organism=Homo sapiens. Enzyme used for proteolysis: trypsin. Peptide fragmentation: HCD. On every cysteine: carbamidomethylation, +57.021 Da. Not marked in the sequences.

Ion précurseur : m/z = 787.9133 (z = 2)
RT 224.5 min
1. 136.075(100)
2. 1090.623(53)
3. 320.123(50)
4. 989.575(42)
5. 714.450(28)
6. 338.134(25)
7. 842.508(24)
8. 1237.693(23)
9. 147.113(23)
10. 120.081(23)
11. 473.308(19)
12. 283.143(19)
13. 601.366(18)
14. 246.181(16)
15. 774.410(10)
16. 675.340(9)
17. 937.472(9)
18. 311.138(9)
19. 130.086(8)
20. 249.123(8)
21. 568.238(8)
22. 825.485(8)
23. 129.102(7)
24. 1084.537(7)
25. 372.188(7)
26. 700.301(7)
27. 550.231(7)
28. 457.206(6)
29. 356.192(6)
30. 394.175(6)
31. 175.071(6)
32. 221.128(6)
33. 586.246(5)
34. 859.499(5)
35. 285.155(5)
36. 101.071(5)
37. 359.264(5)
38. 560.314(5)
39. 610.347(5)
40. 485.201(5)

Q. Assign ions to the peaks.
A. y1 +K at 147.113, y2 +V at 246.181, y3 +I at 359.264, y4 +N at 473.308, y5 +Q at 601.366, y6 +L at 714.450, y7 +Q at 842.508, y8 +F at 989.575, y9 +T at 1090.623, y10 +F at 1237.693, b2 +SS at 175.071, b3 +Y at 338.134, b4 +F at 485.201, b5 +T at 586.246, y1-H2O at 129.102, y1-NH3 at 130.086, y7-NH3 at 825.485, y10-H2O²⁺ at 610.347, b3-H2O at 320.123, b5-H2O at 568.238, a4 at 457.206, int FT-CO at 221.128, int FT at 249.123, int YF-CO at 283.143, int YF at 311.138, int LQN at 356.192, imm Q at 101.071, imm F at 120.081, imm Y at 136.075

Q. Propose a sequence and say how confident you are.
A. SSYFTFQLQNIVK
Confidence in the match: 0.99

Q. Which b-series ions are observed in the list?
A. b2, b3, b4 and b5.

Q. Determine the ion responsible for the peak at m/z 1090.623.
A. The ion observed at m/z 1090.623 is y9. It represents the last 9 residues (TFQLQNIVK), charge 1+.

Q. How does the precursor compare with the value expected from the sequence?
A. The error is -1.3 ppm, given a calculated m/z of 787.9143.

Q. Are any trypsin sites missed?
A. There are none.